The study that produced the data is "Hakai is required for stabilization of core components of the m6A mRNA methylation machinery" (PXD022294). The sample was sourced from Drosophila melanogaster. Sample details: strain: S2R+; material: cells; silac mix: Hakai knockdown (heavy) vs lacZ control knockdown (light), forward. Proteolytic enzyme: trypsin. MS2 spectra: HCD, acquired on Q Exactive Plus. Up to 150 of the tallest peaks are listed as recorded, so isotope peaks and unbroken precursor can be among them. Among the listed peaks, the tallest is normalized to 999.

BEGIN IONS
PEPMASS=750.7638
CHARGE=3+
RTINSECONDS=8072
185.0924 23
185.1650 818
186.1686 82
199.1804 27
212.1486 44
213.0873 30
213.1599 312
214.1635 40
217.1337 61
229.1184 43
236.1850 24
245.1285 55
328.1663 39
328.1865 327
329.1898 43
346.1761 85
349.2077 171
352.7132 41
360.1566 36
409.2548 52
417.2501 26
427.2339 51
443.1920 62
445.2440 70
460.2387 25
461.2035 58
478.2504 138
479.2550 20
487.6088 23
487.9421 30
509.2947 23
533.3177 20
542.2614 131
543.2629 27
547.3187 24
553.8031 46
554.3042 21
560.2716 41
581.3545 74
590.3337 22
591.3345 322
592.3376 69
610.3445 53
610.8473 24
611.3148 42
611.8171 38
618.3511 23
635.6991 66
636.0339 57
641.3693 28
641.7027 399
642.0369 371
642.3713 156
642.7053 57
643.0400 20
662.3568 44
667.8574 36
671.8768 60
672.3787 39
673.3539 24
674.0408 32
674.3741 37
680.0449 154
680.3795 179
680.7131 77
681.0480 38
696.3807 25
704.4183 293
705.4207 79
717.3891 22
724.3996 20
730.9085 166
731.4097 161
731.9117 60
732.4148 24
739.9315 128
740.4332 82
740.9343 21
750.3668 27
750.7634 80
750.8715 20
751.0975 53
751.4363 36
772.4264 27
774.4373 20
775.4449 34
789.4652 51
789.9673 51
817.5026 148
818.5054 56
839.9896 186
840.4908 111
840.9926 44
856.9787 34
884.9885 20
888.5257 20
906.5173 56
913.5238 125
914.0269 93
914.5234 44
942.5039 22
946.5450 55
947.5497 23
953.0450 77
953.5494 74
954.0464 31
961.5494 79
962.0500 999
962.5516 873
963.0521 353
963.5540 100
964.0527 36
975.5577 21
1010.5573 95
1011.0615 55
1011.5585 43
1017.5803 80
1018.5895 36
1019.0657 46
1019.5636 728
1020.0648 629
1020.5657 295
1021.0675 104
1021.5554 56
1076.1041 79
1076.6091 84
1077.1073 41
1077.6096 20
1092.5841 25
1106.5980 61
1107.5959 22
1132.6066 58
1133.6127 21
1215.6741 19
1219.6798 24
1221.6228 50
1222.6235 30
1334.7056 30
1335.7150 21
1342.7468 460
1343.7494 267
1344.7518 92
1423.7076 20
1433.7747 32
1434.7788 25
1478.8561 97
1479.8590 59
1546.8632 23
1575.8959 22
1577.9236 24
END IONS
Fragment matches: y2 +GK(+8) at 212.15 | y3 +H at 349.21 | y4 +E at 478.25 | y5 +I at 591.33 | y6 +I at 704.42 | y6++ at 352.71 | y7 +L at 817.50 | y7++ at 409.25 | y8 +E at 946.55 | y9 +A at 1017.58 | y9++ at 509.29 | y10 +D at 1132.61 | y12 +PL at 1342.75 | y12++ at 671.88 | y13 +K(+8) at 1478.86 | y13++ at 739.93 | y14 +V at 1577.92 | y14++ at 789.47 | y15++ +T at 839.99 | y16++ +F at 913.52 | y17++ +P at 962.05 | y17+++ at 641.70 | y18++ +D at 1019.56 | y18+++ at 680.04 | y19++ +I at 1076.10 | b2 +VI at 213.16 | b3 +D at 328.19 | b6 +PFT at 673.35 | b7 +V at 772.43 | b13 at 1433.77 | b13++ at 717.39 | b14 +L at 1546.86 | y4-H2O at 460.24 | y17-H2O++ at 953.05 | y18-H2O++ at 1010.56 | a2 at 185.17 | precursor+++ at 750.76 | internal-DP-CO at 185.09 | internal-DP at 213.09 | internal-PF-CO at 217.13 | internal-ID at 229.12 | internal-VK(+8) at 236.19 | internal-PF at 245.13 | internal-PFT-H2O at 328.17 | internal-PFT at 346.18 | internal-DPF at 360.16 | internal-PFTV at 445.24 | internal-DPFT at 461.20 | internal-PFTVK(+8) at 581.35 | a2 isotope at 186.17 | b2 isotope at 214.16 | b3 isotope at 329.19 | y4 isotope at 479.26 | y5 isotope at 592.34 | y17+++ isotope at 642.04 | y17+++ 2nd isotope at 642.37 | y17+++ 3rd isotope at 642.71 | y12++ isotope at 672.38 | y18+++ isotope at 680.38 | y18+++ 2nd isotope at 680.71 | y18+++ 3rd isotope at 681.05 | y6 isotope at 705.42 | y13++ isotope at 740.43 | y13++ 2nd isotope at 740.93 | precursor+++ isotope at 751.10 | precursor+++ 2nd isotope at 751.44 | y14++ isotope at 789.97 | y7 isotope at 818.51 | y15++ isotope at 840.49 | y15++ 2nd isotope at 840.99 | y16++ isotope at 914.03 | y16++ 2nd isotope at 914.52 | y8 isotope at 947.55 | y17-H2O++ isotope at 953.55 | y17-H2O++ 2nd isotope at 954.05 | y17++ isotope at 962.55 | y17++ 2nd isotope at 963.05 | y17++ 3rd isotope at 963.55 | y18-H2O++ isotope at 1011.06 | y18-H2O++ 2nd isotope at 1011.56 | y9 isotope at 1018.59 | y18++ isotope at 1020.06 | y18++ 2nd isotope at 1020.57 | y18++ 3rd isotope at 1021.07 | y19++ isotope at 1076.61 | y19++ 2nd isotope at 1077.11 | y19++ 3rd isotope at 1077.61 | y10 isotope at 1133.61 | y12 isotope at 1343.75 | y12 2nd isotope at 1344.75 | b13 isotope at 1434.78 | y13 isotope at 1479.86
Candidates, best first:
* VIDPFTVK(+8)PLDAELIIEHGK(+8) [near certain, 99%]
Mods: a heavy SILAC label on K8 and a heavy SILAC label on K20 | Formula: C92[13C]12H168N20[15N]4O30 | Monoisotopic mass: 2249.2642 Da | Matched intensity: 84% | Bonds covered: 17 of 19